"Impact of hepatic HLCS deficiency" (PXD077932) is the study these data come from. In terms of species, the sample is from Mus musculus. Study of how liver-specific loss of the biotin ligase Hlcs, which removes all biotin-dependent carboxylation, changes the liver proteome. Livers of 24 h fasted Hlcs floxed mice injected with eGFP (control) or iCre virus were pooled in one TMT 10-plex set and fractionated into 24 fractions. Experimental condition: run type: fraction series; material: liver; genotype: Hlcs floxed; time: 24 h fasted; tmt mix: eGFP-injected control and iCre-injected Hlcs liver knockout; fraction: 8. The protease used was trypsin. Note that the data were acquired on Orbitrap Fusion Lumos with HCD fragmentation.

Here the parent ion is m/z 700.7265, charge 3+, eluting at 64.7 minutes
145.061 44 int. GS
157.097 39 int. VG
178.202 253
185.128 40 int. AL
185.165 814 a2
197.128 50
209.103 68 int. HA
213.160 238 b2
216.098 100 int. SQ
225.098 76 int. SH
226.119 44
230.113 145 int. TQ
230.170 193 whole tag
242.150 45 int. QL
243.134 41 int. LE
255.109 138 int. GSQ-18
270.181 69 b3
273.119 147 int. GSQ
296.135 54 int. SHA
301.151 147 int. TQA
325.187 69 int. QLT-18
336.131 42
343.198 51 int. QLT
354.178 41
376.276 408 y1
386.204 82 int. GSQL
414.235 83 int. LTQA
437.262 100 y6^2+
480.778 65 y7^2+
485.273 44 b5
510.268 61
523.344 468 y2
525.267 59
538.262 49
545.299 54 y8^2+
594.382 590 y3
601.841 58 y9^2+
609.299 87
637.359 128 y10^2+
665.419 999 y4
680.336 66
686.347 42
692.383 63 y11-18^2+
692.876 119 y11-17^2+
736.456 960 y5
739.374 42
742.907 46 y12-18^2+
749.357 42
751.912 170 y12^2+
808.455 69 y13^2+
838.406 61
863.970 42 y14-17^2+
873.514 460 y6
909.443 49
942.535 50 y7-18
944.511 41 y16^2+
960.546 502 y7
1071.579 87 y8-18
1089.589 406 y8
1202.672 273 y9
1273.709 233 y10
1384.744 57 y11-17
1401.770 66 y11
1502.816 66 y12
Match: LVGSQLTQALESHAAAFK[TMT6plex]
How sure: 0.99
Also possible: none in contention
Mass error: -0.1 ppm
Bond coverage: 15 of 17
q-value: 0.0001
Protein match: Mannosyl-oligosaccharide glucosidase (Mogs, Q80UM7)
Taxon: Mus musculus